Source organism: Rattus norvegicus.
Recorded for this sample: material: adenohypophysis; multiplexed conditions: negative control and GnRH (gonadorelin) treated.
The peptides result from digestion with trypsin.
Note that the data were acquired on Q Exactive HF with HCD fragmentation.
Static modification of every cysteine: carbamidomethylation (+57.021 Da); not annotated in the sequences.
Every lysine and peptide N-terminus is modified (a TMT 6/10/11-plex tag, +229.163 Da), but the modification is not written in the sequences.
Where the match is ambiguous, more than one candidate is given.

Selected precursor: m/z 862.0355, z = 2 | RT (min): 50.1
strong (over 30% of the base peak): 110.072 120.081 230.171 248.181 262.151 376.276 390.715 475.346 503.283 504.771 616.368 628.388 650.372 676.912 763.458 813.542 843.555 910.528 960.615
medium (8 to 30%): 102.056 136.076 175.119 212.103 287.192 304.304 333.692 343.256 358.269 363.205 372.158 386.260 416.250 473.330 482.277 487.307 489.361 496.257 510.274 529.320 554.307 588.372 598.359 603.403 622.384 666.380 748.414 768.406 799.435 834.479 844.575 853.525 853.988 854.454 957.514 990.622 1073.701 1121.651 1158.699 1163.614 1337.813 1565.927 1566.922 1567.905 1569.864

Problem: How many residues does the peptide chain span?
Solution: 11 residues.

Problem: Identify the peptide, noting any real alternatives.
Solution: GVTYLFPIQVK
Match probability: 99%
Alternative assignments: none close

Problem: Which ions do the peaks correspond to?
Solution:
376.276 → y1
475.346 → y2
603.403 → y3
813.542 → y5
960.615 → y6
1073.701 → y7
1337.813 → y9
287.192 → b1
386.260 → b2
487.307 → b3
650.372 → b4
763.458 → b5
910.528 → b6
358.269 → a2
853.525 → precursor-NH3++
120.081 → imm. F
136.076 → imm. Y
230.171 → tag ion